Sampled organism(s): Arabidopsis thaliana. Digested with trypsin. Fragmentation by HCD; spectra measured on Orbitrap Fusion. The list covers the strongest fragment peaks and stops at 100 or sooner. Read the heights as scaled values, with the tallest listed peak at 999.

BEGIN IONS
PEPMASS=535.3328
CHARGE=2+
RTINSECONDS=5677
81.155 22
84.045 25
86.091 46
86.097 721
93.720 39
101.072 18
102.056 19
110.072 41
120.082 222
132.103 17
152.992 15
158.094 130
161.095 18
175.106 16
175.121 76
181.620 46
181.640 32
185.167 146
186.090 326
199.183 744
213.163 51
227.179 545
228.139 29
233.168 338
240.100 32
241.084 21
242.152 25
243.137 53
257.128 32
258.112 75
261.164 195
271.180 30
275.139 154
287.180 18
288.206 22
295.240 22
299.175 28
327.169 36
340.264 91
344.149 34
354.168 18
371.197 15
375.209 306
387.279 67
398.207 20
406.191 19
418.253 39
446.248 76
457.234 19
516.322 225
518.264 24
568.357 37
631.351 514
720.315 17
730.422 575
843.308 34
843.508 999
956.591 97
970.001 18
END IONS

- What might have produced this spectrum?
  1. LLLVDEVIR, 0.99

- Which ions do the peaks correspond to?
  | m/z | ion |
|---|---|
| 84.045 | imm(E-H2O) |
| 86.097 | imm(L/I) |
| 102.056 | imm(E) |
| 158.094 | y1-NH3 |
| 175.121 | y1 |
| 185.167 | LV-CO internal |
| 199.183 | a2 |
| 213.163 | LV internal |
| 227.179 | b2 |
| 271.180 | y2-NH3 |
| 288.206 | y2 |
| 340.264 | b3 |
| 344.149 | VDE internal |
| 387.279 | y3 |
| 457.234 | LVDE internal |
| 516.322 | y4 |
| 631.351 | y5 |
| 730.422 | y6 |
| 843.508 | y7 |
| 956.591 | y8 |

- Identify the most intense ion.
  The signal at m/z 843.508 corresponds to y7, namely the last 7 residues (LVDEVIR), charge 1+.